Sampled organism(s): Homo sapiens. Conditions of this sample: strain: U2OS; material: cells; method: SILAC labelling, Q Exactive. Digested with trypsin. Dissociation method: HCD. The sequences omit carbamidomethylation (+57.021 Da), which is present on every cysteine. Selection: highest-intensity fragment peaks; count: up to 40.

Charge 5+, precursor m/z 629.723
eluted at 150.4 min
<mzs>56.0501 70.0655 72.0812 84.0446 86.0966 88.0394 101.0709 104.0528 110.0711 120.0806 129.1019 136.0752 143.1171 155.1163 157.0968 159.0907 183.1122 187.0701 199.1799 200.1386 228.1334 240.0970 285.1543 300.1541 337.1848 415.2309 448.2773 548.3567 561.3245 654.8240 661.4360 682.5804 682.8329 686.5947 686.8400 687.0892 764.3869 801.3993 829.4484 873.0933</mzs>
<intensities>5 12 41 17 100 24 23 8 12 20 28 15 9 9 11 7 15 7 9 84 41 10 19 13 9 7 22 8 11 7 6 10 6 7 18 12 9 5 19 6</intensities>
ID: NLGVQQSQGWVHYM[Oxidation]IHEPEPHILLFR
Confidence: 0.60
Neutral mass: 3143.579 Da
Annotated peaks: 70.0655 (immonium P), 72.0812 (immonium V), 84.0446 (immonium E-18), 86.0966 (immonium L/I), 101.0709 (immonium Q), 104.0528 (immonium M), 110.0711 (immonium H), 120.0806 (immonium F), 129.1019 (internal-GV-28), 136.0752 (immonium Y), 157.0968 (internal-GV), 159.0907 (immonium W), 200.1386 (a2), 228.1334 (b2), 285.1543 (b3), 448.2773 (y7^2+), 548.3567 (y4), 561.3245 (y9^2+), 661.4360 (y5)